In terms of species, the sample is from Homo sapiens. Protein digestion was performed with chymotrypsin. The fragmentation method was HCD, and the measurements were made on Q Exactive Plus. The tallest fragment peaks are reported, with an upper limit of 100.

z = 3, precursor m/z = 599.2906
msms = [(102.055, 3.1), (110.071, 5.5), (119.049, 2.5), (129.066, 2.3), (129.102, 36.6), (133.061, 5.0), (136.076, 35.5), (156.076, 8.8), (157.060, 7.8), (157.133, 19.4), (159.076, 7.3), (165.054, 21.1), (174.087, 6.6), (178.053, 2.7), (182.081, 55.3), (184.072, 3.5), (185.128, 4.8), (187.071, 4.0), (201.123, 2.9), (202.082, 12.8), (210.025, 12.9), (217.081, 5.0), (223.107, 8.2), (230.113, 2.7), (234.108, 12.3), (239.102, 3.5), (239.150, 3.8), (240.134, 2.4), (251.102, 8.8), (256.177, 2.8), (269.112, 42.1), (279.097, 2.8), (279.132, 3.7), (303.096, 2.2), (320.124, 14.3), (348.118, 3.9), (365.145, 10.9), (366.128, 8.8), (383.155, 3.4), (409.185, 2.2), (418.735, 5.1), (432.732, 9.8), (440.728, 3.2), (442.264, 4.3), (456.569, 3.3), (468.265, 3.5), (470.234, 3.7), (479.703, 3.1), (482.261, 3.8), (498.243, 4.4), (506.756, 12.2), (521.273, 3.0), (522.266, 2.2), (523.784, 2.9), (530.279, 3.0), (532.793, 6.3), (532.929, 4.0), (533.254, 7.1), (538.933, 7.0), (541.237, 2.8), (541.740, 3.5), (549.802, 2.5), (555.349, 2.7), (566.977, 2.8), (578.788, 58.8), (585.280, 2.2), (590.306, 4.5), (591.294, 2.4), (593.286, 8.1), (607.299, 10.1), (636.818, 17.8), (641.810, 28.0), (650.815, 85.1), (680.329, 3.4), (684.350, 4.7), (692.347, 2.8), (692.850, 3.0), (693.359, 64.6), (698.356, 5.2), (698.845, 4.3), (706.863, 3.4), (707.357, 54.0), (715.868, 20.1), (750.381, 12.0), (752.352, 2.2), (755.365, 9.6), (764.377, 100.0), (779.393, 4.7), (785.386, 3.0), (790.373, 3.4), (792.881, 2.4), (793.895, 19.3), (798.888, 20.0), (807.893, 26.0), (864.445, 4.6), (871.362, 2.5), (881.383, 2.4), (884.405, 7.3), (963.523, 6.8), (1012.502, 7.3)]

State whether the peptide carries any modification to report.
Negative.

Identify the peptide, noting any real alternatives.
* VRQPSRESTDGSINSY (confidence 0.99)

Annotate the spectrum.
- 182.081: y1
- 269.112: y2
- 383.155: y3
- 256.177: b2
- 521.273: b9²⁺
- 578.788: b10²⁺
- 607.299: b11²⁺
- 650.815: b12²⁺
- 707.357: b13²⁺
- 764.377: b14²⁺
- 807.893: b15²⁺
- 251.102: y2-H2O
- 365.145: y3-H2O
- 366.128: y3-NH3
- 239.150: b2-NH3
- 641.810: b12-H2O²⁺
- 698.356: b13-H2O²⁺
- 698.845: b13-NH3²⁺
- 755.365: b14-H2O²⁺
- 798.888: b15-H2O²⁺
- 593.286: precursor-H2O³⁺
- 174.087: int. NS-CO
- 184.072: int. NS-H2O
- 201.123: int. SI
- 202.082: int. NS
- 217.081: int. ES
- 470.234: int. PSRE
- 102.055: immonium E
- 136.076: immonium Y